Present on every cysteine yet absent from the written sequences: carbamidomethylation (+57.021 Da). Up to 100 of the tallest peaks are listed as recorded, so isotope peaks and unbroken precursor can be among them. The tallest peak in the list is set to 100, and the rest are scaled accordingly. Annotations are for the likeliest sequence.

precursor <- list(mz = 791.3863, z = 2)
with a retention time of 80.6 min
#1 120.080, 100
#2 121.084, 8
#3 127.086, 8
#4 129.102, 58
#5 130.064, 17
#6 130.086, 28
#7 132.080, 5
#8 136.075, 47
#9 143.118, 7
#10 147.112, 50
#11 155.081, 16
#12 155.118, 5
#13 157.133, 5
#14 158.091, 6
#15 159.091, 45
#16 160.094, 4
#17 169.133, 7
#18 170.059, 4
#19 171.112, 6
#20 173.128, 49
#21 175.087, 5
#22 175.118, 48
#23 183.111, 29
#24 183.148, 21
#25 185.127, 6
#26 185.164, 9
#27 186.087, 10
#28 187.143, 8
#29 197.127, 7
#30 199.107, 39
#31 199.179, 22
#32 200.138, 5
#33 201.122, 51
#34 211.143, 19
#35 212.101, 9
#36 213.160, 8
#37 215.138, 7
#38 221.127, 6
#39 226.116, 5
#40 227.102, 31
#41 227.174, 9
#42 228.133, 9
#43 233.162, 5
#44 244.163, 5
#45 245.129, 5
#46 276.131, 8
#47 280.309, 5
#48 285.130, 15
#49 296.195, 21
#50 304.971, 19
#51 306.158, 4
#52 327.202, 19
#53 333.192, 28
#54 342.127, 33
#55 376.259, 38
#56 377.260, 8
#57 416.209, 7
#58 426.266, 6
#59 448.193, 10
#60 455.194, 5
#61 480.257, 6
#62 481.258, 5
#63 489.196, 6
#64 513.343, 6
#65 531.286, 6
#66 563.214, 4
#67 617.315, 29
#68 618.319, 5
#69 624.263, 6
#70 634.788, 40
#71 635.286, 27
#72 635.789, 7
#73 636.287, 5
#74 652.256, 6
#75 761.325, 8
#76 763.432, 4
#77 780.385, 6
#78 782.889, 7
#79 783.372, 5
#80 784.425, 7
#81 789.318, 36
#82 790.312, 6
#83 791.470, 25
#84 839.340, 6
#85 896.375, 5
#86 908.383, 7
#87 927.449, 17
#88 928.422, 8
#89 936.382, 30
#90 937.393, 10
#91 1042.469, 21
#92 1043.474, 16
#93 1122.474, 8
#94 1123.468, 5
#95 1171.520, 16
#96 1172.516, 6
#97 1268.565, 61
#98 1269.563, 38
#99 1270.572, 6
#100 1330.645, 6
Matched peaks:
mz,ion
147.112,y1 +K
333.192,y2 +W
480.257,y3 +F
617.315,y4 +H
780.385,y5 +Y
927.449,y6 +F
1042.469,y7 +D
1171.520,y8 +E
1268.565,y9 +P
634.788,y9^2
201.122,b2 +LS
129.102,y1-H2O
130.086,y1-NH3
183.111,b2-H2O
296.195,b3-H2O
173.128,a2
183.148,int. LP-CO
199.107,int. PE-CO
211.143,int. LP
227.102,int. PE
342.127,int. PED
448.193,int. FYH
489.196,int. PEDF
652.256,int. PEDFY
789.318,int. PEDFYH
120.080,F immonium
136.075,Y immonium
159.091,W immonium
121.084,F immonium M+1
160.094,W immonium M+1
618.319,y4 M+1
635.286,y9^2 M+1
635.789,y9^2 M+2
636.287,y9^2 M+3
1043.474,y7 M+1
1172.516,y8 M+1
1269.563,y9 M+1
1270.572,y9 M+2
Possible identities:
  LSLPEDFYHFWK | 99%
Mods: none; Monoisotopic mass: 1580.7664 Da; Precursor error: -5.3 ppm; Explained intensity: 64%; Bonds covered: 10 of 11; Protein match: Histone PARylation factor 1 (Hpf1, Q8CFE2); Position in protein: 47-58; Organism: Mus musculus

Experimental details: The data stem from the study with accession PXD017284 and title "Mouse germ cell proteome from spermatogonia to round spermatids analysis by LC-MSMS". The origin of the sample is Mus musculus. Digestion of the proteins employed trypsin. Precursors were fragmented using HCD; instrument: Q Exactive HF.